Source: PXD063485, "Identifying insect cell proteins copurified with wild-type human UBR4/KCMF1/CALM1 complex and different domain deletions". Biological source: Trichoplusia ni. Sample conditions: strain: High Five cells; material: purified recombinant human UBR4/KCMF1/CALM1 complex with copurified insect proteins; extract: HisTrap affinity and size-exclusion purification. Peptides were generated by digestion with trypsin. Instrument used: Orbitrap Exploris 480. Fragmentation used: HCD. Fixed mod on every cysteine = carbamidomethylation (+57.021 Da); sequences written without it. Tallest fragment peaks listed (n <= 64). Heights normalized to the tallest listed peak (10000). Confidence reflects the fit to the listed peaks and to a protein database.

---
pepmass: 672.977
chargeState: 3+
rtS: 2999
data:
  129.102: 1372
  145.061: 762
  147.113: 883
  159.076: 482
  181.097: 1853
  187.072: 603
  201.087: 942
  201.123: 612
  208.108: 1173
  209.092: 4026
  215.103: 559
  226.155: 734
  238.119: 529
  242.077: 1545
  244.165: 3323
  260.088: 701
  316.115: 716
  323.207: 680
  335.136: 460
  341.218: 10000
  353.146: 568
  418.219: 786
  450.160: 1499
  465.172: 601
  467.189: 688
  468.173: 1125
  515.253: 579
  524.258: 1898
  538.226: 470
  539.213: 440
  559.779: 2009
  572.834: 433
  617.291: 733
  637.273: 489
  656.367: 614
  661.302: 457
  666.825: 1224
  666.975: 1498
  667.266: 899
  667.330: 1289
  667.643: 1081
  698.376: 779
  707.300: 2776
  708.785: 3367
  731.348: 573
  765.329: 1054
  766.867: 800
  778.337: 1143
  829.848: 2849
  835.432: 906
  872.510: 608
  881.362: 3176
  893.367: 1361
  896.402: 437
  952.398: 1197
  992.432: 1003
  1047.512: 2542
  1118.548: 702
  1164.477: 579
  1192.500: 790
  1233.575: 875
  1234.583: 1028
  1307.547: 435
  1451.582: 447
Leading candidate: QPGSDAEVDAPDHDLEPPK
Reliability: secure
Runners-up: none
Modified residues: none; Chemical formula: C85H129N23O34; Share of listed intensity explained: 83%; Bonds covered: 12 of 18; From protein: HECT-type E3 ubiquitin transferase (LOC113492745, A0A7E5VD20); Organism: Trichoplusia ni; Observed mass: 2015.909 Da; Order not fixed by the main ion series: Q1-P2, G3-D5, P11-D12, D14-E16
Assigned peaks:
147.113  y1
244.165  y2
341.218  y3
698.376  y6
835.432  y7
418.219  y7^2
1047.512  y9
524.258  y9^2
1118.548  y10
559.779  y10^2
1233.575  y11
617.291  y11^2
666.825  y12^2
731.348  y13^2
766.867  y14^2
896.402  y17^2
129.102  y1-H2O
226.155  y2-H2O
323.207  y3-H2O
515.253  y9-H2O^2
208.108  b2-H2O
209.092  b2-NH3
353.146  b4-NH3
467.189  b5-H2O
468.173  b5-NH3
538.226  b6-H2O
539.213  b6-NH3
667.266  b7-H2O
881.362  b9-H2O
952.398  b10-H2O
1164.477  b12-H2O
708.785  b14-H2O^2
765.329  b15-H2O^2
829.848  b16-H2O^2
666.975  prec-H2O^3
145.061  GS internal
159.076  DA-CO internal
187.072  DA internal
201.087  AE internal
215.103  VD internal
242.077  GSD-H2O internal
260.088  GSD internal
316.115  DAE internal
465.172  PDHD internal
707.300  PDHDLE internal
667.330  y12^2 iso1
1234.583  y11 iso1